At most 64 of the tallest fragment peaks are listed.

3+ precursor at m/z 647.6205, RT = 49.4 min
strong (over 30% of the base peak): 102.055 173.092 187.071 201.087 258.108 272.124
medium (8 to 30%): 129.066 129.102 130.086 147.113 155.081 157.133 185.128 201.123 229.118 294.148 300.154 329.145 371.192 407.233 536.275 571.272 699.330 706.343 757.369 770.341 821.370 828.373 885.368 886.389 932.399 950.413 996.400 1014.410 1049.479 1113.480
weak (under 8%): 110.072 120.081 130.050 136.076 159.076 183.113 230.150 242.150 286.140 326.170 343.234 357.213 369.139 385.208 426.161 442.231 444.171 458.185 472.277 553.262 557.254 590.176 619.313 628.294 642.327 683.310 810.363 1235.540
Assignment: AEALGEAGEVEDSM[Oxidation]ELM[Oxidation]K
P(correct): 99%
Modifications: oxidation on M14 and oxidation on M17; Elemental formula: C78H129N19O34S2; Monoisotopic mass: 1939.8391 Da; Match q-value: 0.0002; Source protein: Putative RNA-binding protein Alsin2 (Alsin2, Q9VVI1); Protein positions: 145-162; Protein's organism: Drosophila melanogaster; Residues whose order the peaks leave open: A1-E2, A7-G8
Matched peaks:
ion	m/z
immonium E	102.055
int(AG)	129.066
y1-H2O	129.102
y1-NH3	130.086
y1	147.113
int(AL-CO)	157.133
int(GE-CO)	159.076
a2	173.092
int(AL)	185.128
int(GE)	187.071
b2	201.087
int(EV-CO)	201.123
int(EV)	229.118
y2-CH4SO	230.150
int(ALG)	242.150
int(GEA)	258.108
b3	272.124
int(GEV)	286.140
y2	294.148
int(LGE)	300.154
y3-CH4SO	343.234
a4	357.213
int(EALG)	371.192
b4	385.208
y3	407.233
b5	442.231
y4-CH4SO	472.277
y4	536.275
b6-H2O	553.262
b6	571.272
y5-CH4SO	619.313
y5	683.310
b8	699.330
y6-CH4SO	706.343
y6	770.341
b9-H2O	810.363
y7-CH4SO	821.370
b9	828.373
y7	885.368
y8-CH4SO	950.413
y8-H2O	996.400
y8	1014.410
y9-CH4SO	1049.479
y9	1113.480
y11-CH4SO	1235.540

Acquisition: The sample comes from Drosophila melanogaster. The peptides result from digestion with trypsin. The mass spectrometer used was Q Exactive, with HCD as the fragmentation method.